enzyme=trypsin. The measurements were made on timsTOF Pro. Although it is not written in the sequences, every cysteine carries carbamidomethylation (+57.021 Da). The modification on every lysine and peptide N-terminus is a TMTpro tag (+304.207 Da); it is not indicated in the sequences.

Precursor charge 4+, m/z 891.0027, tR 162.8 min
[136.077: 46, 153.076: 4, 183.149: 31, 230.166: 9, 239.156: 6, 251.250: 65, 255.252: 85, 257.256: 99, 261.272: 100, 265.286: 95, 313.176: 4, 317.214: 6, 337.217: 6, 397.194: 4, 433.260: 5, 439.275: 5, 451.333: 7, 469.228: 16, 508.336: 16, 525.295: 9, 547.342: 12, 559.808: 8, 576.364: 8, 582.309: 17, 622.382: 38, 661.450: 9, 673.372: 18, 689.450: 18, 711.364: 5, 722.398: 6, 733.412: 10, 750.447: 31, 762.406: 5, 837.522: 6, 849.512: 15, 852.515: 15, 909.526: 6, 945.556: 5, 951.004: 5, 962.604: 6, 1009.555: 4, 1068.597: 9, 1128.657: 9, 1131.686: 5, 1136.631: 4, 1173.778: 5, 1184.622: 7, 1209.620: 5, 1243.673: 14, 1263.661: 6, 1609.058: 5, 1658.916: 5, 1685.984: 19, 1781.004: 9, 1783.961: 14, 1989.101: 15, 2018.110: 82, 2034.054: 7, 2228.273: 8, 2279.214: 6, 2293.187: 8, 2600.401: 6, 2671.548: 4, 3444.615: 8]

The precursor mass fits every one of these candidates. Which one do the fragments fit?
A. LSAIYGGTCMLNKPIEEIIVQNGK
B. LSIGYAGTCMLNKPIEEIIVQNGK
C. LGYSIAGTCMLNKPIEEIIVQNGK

Candidate A: LSAIYGGTCMLNKPIEEIIVQNGK.

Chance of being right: 0.99
Ion assignments:
ion	m/z
imm. Y	136.077
internal-PIEE	469.228
y2	508.336
b3	576.364
internal-PIEEI	582.309
y3	622.382
b4	689.450
y4-17	733.412
y4	750.447
y5	849.512
b5	852.515
b6	909.526
y6-17	945.556
y6	962.604
b13^2	1009.555
b9-18	1209.620
b17^2	1243.673
prec^2	1781.004
b13	2018.110
b15	2228.273